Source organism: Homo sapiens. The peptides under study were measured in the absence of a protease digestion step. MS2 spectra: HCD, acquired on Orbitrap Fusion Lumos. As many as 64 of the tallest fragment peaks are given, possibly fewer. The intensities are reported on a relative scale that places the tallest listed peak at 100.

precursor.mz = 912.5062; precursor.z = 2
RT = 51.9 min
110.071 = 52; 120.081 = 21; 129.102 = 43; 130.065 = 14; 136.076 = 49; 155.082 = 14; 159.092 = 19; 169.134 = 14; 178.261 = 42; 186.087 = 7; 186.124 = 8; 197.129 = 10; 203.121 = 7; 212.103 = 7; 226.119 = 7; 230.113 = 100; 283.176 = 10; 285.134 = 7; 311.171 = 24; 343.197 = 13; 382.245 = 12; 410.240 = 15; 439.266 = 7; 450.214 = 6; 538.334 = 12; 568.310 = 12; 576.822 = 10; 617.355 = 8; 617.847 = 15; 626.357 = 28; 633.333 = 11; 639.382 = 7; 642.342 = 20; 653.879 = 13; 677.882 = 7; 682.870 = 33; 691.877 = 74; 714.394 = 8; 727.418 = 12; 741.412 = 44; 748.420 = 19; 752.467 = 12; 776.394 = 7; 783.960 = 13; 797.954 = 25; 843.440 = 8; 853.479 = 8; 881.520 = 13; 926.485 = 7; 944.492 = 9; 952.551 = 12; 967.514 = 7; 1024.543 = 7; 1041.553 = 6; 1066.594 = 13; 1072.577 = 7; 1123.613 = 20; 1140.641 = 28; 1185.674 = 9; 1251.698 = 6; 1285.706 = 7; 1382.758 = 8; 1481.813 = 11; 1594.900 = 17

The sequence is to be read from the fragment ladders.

Neutral mass 1822.998 Da (precursor m/z 912.5062, 2+).

b ions, from the N-terminus, starting at a proton (1.007):
b2 197.129: +196.122 = possibly P + V
b? 311.171: +114.042 = a mass that would fit N, or G + G
b? 410.240: +99.069 = V
b? 538.334: +128.094 = K
b? 639.382: +101.048 = T
b? 752.467: +113.085 = L/I
b? 952.551: +200.084 = possibly A + E
b? 1066.594: +114.043 = N
b? 1123.613: +57.019 = G
b? 1251.698: +128.085 = K
b? 1382.758: +131.060 = M
b? 1481.813: +99.055 = V
b? 1594.900: +113.087 = L/I
What is left from the last b ion to MH+ less water: 211.09 = possibly N + P

Putting the steps together: [196.122][114.042]VKTL[200.084]NGKMVL[211.09]. This is not a full sequence. Each L may be isoleucine.

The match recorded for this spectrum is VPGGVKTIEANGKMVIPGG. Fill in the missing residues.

196.122 Da is VP, whose residues add up to 196.121.
114.042 Da is GG, whose residues add up to 114.043.
200.084 Da is EA, whose residues add up to 200.080.
211.09 Da is PGG, whose residues add up to 211.096.
Whole peptide: calculated 1822.998 Da, measured 1822.998.

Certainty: 99%
Peak annotations:
230.113 y3
343.197 y4
197.129 b2
311.171 b4
410.240 b5
538.334 b6
639.382 b7
752.467 b8
952.551 b10
1066.594 b11
1123.613 b12
1251.698 b13
626.357 b13 2+
1382.758 b14
691.877 b14 2+
1481.813 b15
741.412 b15 2+
1594.900 b16
797.954 b16 2+
212.103 y3-H2O
926.485 y10-NH3
748.420 y15-H2O 2+
617.355 b13-H2O 2+
617.847 b13-NH3 2+
682.870 b14-H2O 2+
169.134 a2
283.176 a4
382.245 a5
155.082 internal PG
186.087 internal AN
186.124 internal GK
439.266 internal PGGVK